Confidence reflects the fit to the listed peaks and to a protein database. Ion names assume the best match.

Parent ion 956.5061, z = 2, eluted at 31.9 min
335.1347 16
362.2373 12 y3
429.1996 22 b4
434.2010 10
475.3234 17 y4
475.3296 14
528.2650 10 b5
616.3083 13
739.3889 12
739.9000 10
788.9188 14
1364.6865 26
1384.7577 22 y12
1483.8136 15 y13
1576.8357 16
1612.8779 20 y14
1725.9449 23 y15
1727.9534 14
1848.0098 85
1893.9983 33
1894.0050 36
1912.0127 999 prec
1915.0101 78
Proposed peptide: ADIEVYDM(+15.99)SGKLVISKK [strong]
Modified residues: oxidation on M8; Calculated mass: 1911.0023 Da; Precursor mass error: -2.4 ppm; Intensity explained: 75%; Bond coverage: 6 of 16; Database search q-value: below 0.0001; Observed mass: 1910.998 Da; Stretches of unproven order: A1-D2, Y6-V13, S15-K17
Probably mixed in: GNYVISIETENETVSKK [z=2] - 335.1347 [b3], 434.2010 [b4], 1364.6865 [y12], 1576.8357 [y14]

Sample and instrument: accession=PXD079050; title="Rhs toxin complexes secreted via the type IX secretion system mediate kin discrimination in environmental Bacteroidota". Origin (species): Chryseobacterium nematophagum. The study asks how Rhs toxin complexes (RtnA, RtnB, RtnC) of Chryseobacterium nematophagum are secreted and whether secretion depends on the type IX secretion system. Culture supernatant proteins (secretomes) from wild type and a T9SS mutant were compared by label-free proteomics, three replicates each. Recorded for this sample: material: culture supernatant (secreted proteins); genotype: wild type; time: overnight culture; extract: TCA precipitation. Digested with trypsin. The spectra were recorded on timsTOF HT.